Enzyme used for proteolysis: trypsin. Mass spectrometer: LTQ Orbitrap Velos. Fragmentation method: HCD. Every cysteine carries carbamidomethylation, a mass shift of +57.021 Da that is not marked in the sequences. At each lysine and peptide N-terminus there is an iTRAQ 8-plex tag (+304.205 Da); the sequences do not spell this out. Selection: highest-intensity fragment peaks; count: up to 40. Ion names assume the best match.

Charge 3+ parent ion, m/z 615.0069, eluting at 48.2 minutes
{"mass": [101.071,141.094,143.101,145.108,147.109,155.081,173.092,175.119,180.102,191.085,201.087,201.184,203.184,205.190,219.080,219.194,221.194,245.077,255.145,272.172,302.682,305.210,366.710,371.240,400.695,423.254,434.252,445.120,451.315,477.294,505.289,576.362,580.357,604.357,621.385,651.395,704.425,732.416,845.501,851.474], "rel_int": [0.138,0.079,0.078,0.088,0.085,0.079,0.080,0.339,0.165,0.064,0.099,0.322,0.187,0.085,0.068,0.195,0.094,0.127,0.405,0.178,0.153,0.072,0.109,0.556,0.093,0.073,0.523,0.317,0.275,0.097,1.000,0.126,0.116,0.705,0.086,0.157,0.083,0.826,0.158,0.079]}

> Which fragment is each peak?
mz,ion
101.07,Q immonium
173.09,internal AE-CO
191.09,internal M[+15.9949]A-CO
201.09,internal AE
219.08,internal M[+15.9949]A
305.21,intact tag
434.25,b(1)+
451.32,y(1)+
477.29,a(2)+
505.29,b(2)+
576.36,a(3)+
580.36,y(2)+
604.36,b(3)+
651.40,y(3)+
704.43,a(4)+
732.42,b(4)+
845.50,b(5)+
851.47,y(5)+

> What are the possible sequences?
EAVQLM[+15.9949]AEAEK (99%)

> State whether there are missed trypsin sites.
No missed sites.

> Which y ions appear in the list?
y1, y2, y3 and y5.